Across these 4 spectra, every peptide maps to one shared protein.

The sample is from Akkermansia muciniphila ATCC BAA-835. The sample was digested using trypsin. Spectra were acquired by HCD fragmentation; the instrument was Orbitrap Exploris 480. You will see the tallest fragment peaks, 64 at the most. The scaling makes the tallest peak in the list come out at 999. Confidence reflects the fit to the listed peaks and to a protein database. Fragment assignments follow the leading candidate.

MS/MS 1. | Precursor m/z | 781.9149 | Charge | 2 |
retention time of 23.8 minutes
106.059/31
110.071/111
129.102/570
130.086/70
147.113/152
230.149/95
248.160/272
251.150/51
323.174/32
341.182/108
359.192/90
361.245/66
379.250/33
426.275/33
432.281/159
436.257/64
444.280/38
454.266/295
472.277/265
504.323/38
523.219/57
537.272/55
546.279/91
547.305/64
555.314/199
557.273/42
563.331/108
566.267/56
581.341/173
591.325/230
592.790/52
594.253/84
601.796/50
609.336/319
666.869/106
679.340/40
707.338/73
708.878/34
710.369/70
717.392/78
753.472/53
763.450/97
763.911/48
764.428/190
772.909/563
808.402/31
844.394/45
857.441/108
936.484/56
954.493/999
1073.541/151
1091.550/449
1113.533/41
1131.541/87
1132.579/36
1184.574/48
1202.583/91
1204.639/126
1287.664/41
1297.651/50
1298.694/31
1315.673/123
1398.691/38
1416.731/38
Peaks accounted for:
147.113  y_1 +K
248.160  y_2 +T
361.245  y_3 +L
432.281  y_4 +A
547.305  y_5 +D
710.369  y_6 +Y
857.441  y_7 +F
954.493  y_8 +P
1091.550  y_9 +H
546.279  y_9^2+
1204.639  y_10 +I
666.869  y_11^2+ +K
717.392  y_12^2+ +T
359.192  b_3 +ETK
472.277  b_4 +I
609.336  b_5 +H
1131.541  b_9
1202.583  b_10 +A
601.796  b_10^2+
1315.673  b_11 +L
129.102  y_1-H2O
130.086  y_1-NH3
230.149  y_2-H2O
936.484  y_8-H2O
1073.541  y_9-H2O
537.272  y_9-H2O^2+
708.878  y_12-NH3^2+
341.182  b_3-H2O
454.266  b_4-H2O
591.325  b_5-H2O
1113.533  b_9-H2O
557.273  b_9-H2O^2+
1184.574  b_10-H2O
592.790  b_10-H2O^2+
1297.651  b_11-H2O
444.280  a_4
581.341  a_5
1287.664  a_11
772.909  parent-H2O^2+
251.150  int(IH)
523.219  int(PFYD)
594.253  int(PFYDA)
707.338  int(PFYDAL)
110.071  H immonium
Top candidate: ETKIHPFYDALTK
Chance of being right: 0.99

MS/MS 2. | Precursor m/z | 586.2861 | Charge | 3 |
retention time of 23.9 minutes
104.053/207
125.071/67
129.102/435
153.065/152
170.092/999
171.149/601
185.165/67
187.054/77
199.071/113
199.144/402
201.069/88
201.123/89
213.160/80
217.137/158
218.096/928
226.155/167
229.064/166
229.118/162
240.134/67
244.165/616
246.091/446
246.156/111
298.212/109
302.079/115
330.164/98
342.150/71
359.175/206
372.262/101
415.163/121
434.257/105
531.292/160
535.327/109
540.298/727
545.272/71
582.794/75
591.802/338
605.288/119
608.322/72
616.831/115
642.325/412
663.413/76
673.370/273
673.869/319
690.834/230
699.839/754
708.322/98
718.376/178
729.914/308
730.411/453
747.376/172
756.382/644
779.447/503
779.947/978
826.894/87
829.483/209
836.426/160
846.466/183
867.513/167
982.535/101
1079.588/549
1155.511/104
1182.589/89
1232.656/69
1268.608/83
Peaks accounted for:
244.165  y_2 +PK
372.262  y_3 +K
535.327  y_4 +Y
663.413  y_5 +K
867.513  y_7 +GF
434.257  y_7^2+
982.535  y_8 +D
1079.588  y_9 +P
540.298  y_9^2+
1182.589  y_10 +C
591.802  y_10^2+
642.325  y_11^2+ +T
699.839  y_12^2+ +D
756.382  y_13^2+ +L
246.091  b_2 +NM
359.175  b_3 +L
129.102  y_1-H2O
226.155  y_2-H2O
531.292  y_9-H2O^2+
582.794  y_10-H2O^2+
690.834  y_12-H2O^2+
747.376  y_13-H2O^2+
229.064  b_2-NH3
342.150  b_3-NH3
218.096  a_2
201.069  int(CP)
201.123  int(LD-CO)
229.118  int(LD)
330.164  int(LDT)
545.272  int(PDGFK)
104.053  M immonium
Top candidate: NMLDTCPDGFKYKPK
Chance of being right: 0.99
Looks chimeric with: VVVLLEEKKLTEEAR/3 at m/z 586.01, with b_2 199.144, y_2 246.156, b_3 298.212, y_5 605.288, y_6 718.376, y_7 846.466

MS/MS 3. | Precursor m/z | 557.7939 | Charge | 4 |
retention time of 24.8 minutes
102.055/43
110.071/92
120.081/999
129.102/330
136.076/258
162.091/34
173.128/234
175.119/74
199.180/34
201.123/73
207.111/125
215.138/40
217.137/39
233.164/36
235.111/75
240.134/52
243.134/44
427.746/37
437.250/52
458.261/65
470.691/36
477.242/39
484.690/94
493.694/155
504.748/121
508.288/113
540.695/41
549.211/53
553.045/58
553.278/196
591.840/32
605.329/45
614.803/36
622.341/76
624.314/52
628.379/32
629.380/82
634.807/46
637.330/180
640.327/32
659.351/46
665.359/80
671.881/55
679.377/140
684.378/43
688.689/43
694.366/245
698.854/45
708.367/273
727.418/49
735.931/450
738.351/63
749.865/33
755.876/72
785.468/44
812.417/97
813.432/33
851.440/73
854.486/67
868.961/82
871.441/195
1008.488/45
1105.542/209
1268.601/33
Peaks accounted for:
175.119  y_1 +R
437.250  y_3 +YV
508.288  y_4 +A
637.330  y_5 +E
708.367  y_6 +A
1008.488  y_8 +HY
504.748  y_8^2+
1105.542  y_9 +P
553.278  y_9^2+
1268.601  y_10 +Y
634.807  y_10^2+
698.854  y_11^2+ +K
755.876  y_12^2+ +N
812.417  y_13^2+ +L
868.961  y_14^2+ +L
622.341  y_15^3+ +K
665.359  y_16^3+ +E
694.366  y_17^3+ +S
605.329  b_5
207.111  a_2
458.261  int(SEKL)
102.055  E immonium
110.071  H immonium
120.081  F immonium
136.076  Y immonium
Top candidate: FSEKLLNKYPHYAEAYVR
Chance of being right: 0.99
Looks chimeric with: YTLNFSSGAR/2 at m/z 558.28, with y_5 477.242, y_6 624.314, y_7 738.351, y_8 851.440

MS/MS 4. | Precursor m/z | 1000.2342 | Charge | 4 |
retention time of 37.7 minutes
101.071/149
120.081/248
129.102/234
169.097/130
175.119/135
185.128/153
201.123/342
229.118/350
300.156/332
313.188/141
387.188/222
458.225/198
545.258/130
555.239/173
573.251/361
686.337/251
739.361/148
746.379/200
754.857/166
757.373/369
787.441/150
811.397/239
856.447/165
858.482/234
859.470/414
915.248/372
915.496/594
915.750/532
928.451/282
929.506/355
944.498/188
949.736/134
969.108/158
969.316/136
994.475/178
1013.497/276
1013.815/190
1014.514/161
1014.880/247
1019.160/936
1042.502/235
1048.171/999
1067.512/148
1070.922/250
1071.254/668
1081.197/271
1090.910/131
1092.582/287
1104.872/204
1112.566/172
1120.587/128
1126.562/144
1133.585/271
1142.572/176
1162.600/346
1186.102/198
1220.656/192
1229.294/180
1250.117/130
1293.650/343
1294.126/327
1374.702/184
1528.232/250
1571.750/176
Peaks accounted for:
175.119  y_1 +R
787.441  y_7
858.482  y_8 +A
929.506  y_9 +A
1092.582  y_10 +Y
1220.656  y_11 +Q
1112.566  y_20^2+
1186.102  y_21^2+ +F
1250.117  y_22^2+ +Q
1293.650  y_23^2+ +S
1528.232  y_27^2+
1019.160  y_27^3+
1571.750  y_28^2+ +S
1048.171  y_28^3+
1081.197  y_29^3+ +V
1104.872  y_30^3+ +A
1142.572  y_31^3+ +L
229.118  b_2 +DL
300.156  b_3 +A
387.188  b_4 +S
573.251  b_6 +GE
686.337  b_7 +L
757.373  b_8 +A
856.447  b_9 +V
555.239  b_6-H2O
739.361  b_8-H2O
201.123  a_2
545.258  a_6
185.128  int(LA)
101.071  Q immonium
120.081  F immonium
Top candidate: DLASGELAVSPENESQFAQAREAFETQYAANAEGKLR
Chance of being right: 0.99

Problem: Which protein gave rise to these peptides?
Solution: Uncharacterized protein (Amuc_2112, B2UPP3).

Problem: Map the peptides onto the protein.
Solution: DLASGELAVSPENESQFAQAREAFETQYAANAEGKLR (57-93), FSEKLLNKYPHYAEAYVR (260-277), NMLDTCPDGFKYKPK (893-907), ETKIHPFYDALTK (911-923).

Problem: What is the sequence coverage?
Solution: 83 of 969 residues, which is 9%.